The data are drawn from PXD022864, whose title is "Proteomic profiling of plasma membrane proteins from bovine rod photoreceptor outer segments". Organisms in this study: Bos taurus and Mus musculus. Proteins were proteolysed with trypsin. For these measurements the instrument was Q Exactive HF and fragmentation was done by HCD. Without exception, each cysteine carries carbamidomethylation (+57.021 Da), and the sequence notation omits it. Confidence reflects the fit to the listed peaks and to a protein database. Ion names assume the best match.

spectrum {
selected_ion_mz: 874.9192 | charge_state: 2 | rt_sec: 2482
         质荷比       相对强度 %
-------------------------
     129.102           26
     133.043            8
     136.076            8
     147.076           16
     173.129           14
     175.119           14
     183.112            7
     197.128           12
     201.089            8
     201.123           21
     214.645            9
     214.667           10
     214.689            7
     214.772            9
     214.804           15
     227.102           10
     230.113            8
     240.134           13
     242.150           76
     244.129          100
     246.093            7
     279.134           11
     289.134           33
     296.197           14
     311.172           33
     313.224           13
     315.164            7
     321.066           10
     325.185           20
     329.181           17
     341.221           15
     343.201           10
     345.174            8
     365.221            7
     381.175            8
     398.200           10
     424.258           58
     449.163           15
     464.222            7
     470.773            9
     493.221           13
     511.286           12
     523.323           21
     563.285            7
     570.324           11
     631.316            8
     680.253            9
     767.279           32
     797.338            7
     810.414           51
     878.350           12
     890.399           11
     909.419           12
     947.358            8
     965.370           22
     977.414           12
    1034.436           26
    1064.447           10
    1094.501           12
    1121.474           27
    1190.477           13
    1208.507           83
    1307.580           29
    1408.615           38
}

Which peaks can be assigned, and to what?
244.129: y2 | 1208.507: y11 | 242.150: b3 | 424.258: b5-H2O | 1408.615: y13 | 289.134: int(CK) | 1307.580: y12 | 1121.474: y10 | 1034.436: y9 | 523.323: b6-H2O | 201.123: int(VT) | 147.076: y1 | 341.221: b4 | 449.163: int(CCK) | 173.129: int(VT-CO) | 313.224: a4 | 1190.477: y11-H2O | 977.414: y8 | 570.324: y5 | 890.399: y7 | 227.102: y2-NH3 | 321.066: int(CC) | 345.174: y3 | 133.043: immonium C(cam) | 183.112: int(VT-H2O)

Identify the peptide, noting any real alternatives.
1. GAIVTVSSGSCCKPTPQ, secure

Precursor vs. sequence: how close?
+0.3 ppm, based on a calculated m/z of 874.9189.

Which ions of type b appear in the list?
b3 and b4.

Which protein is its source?
Inactive hydroxysteroid dehydrogenase-like protein 1 (Hsdl1, Q8BTX9, Mus musculus), residues 198 to 214.

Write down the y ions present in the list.
y1, y2, y3, y5, y7, y8, y9, y10, y11, y12 and y13.